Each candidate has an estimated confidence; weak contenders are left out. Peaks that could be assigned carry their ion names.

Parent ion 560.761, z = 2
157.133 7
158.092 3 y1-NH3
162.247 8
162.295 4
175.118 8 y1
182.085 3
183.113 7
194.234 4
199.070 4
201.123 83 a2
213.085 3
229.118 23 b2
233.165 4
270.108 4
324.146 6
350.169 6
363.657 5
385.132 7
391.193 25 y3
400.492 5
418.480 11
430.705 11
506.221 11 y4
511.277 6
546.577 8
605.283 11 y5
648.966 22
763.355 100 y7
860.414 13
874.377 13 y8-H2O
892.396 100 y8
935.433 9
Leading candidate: DIESAVDSER, very high, 98%
Modifications: none | Elemental formula: C44H73N13O21 | Calculated mass: 1119.5044 Da | Share of listed intensity explained: 70% | Backbone bonds with an ion: 6 of 9 | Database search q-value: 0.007

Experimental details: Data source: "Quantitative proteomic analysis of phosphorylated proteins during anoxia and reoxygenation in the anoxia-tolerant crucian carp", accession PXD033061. Organism of origin: Carassius carassius. Peptides were produced with trypsin as the protease. The mass spectrometer used for acquisition was Q Exactive.